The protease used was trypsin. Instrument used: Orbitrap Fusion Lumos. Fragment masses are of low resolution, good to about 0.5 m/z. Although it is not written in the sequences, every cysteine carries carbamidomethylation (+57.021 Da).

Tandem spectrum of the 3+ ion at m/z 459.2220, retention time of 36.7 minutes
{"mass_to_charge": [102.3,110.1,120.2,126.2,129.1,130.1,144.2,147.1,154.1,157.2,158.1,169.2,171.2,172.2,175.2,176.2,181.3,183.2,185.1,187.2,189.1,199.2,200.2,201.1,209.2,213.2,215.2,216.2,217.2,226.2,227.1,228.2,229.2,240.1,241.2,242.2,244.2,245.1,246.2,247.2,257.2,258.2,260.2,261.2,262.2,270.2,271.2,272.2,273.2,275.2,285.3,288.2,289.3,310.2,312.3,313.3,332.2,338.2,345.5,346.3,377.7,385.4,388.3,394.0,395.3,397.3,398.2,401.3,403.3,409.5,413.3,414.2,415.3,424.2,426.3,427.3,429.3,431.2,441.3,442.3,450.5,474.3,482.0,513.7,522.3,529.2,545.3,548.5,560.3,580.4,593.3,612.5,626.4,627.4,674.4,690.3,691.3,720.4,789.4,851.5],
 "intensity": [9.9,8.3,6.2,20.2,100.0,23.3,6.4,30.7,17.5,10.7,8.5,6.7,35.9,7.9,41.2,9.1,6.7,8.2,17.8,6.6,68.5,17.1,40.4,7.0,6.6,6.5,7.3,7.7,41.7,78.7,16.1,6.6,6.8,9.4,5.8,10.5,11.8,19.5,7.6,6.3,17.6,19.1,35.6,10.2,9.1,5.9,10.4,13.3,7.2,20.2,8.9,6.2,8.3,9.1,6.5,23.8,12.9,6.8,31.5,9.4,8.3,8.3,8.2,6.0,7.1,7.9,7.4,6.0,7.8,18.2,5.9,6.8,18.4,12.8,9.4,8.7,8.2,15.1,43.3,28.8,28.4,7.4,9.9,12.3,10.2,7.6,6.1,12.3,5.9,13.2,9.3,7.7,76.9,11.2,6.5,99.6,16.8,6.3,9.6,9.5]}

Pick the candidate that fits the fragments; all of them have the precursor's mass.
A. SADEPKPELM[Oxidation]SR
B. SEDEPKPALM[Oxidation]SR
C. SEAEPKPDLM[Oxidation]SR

B; SEDEPKPALM[Oxidation]SR. Compare the matched b and y ions: 7 for A, 12 for B and 10 for C.

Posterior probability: 99%
Fragment matches: y1-H2O = 157.2, y1 = 175.2, a2 = 189.1, b2-H2O = 199.2, b2 = 217.2, y2-H2O = 244.2, y2-NH3 = 245.1, b3 = 332.2, y6²⁺ = 345.5, y4 = 522.3, y10²⁺ = 580.4, y5 = 593.3, y6 = 690.3, y6 iso1 = 691.3